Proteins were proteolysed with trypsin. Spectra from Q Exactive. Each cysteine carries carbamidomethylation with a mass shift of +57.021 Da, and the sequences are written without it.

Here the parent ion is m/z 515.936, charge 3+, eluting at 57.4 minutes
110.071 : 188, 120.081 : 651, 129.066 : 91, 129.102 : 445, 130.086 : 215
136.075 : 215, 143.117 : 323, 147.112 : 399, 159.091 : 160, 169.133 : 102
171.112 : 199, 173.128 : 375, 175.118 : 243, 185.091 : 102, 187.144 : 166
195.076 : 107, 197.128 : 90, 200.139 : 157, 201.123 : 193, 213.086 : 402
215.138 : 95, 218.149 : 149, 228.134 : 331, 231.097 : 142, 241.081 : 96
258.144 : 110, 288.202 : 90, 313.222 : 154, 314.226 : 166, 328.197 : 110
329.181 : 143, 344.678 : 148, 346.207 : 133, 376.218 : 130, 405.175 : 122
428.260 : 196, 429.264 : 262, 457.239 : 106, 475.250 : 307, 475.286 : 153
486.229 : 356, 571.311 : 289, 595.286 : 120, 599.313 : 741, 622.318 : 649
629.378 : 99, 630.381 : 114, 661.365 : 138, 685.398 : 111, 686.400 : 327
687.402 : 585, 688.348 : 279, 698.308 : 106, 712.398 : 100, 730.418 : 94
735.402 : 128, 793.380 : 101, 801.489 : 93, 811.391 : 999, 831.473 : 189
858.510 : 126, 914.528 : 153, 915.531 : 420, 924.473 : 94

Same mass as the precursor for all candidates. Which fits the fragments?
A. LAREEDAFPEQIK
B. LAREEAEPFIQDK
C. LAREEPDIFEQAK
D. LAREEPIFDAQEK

LAREEPDIFEQAK, choice C. b and y ions matched to peaks: 2 for A, 2 for B, 9 for C and 3 for D.

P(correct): 99%
Fragment annotation: 120.081: immonium F; 129.102: y1-18; 130.086: y1-17; 147.112: y1; 200.139: y2-18; 201.123: y2-17; 218.149: y2; 328.197: y3-18; 329.181: y3-17; 346.207: y3; 405.175: internal FEQ; 457.239: y4-18; 475.250: y4; 486.229: internal AREE; 599.313: b5; 622.318: y5; 735.402: y6; 793.380: b7-18; 811.391: b7; 924.473: b8